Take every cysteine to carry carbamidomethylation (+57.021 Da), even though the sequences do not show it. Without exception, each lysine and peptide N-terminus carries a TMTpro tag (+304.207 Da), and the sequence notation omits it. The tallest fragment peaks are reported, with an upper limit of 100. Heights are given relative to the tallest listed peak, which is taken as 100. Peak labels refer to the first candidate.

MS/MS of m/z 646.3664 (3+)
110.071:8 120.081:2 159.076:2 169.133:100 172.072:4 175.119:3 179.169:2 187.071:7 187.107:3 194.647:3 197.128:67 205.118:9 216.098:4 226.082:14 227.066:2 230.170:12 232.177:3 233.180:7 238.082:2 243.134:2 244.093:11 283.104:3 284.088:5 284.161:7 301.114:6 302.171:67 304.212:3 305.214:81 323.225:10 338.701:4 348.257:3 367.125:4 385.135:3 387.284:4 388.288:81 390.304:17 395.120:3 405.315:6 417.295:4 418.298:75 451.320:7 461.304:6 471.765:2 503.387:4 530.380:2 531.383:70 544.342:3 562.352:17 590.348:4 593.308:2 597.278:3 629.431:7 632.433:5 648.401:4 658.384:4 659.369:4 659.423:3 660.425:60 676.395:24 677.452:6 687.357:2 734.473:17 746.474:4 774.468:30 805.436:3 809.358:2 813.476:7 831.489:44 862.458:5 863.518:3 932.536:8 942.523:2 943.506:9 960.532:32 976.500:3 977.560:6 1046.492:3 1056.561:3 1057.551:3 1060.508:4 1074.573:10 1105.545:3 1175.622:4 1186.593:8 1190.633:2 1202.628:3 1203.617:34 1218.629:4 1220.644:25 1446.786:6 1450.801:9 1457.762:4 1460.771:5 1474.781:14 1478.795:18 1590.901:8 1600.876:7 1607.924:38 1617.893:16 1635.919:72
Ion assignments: y2 at 205.118, y3 at 302.171, y4 at 734.473, y5 at 863.518, y6 at 977.560, b1 at 418.298, b2 at 531.383, b3 at 660.425, b4 at 774.468, b5 at 831.489, b6 at 960.532, b7 at 1074.573, b8 at 1203.617, b9 at 1635.919, y2-H2O at 187.107, y3-H2O at 284.161, b5-H2O at 813.476, b6-H2O at 942.523, b6-NH3 at 943.506, b7-H2O at 1056.561, b7-NH3 at 1057.551, b8-NH3 at 1186.593, a1 at 390.304, a2 at 503.387, a3 at 632.433, a4 at 746.474, a6 at 932.536, a8 at 1175.622, a9 at 1607.924, internal GE-CO at 159.076, internal PV-CO at 169.133, internal NG at 172.072, internal GE at 187.071, internal PV at 197.128, internal EN-CO at 216.098, internal EN-H2O at 226.082, internal IE at 243.134, internal EN at 244.093, internal ENG-H2O at 283.104, internal ENG at 301.114, internal EK-H2O at 544.342, internal EK at 562.352, internal KPV at 629.431, internal NEK-H2O at 658.384, internal NEK at 676.395, internal ENEK at 805.436, tag ion at 305.214
Peptide call: IIENGENEKPVS
Assignment confidence: 0.99
Modifications: only the fixed ones; Formula: C72[13C]14H143N17[15N]4O28; Calculated mass: 1936.0763 Da; Intensity explained: 74%; Bond coverage: 10 of 11; Protein: Oligoribonuclease, mitochondrial (Rexo2, Q5U1X1)

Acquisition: The specimen is from Rattus norvegicus. Sample details: material: hippocampus; time: aged (70 weeks old at start); tmt mix: ethanol gavage and water gavage rats; fraction: 20. Digestion protease: trypsin. Recorded on Q Exactive HF.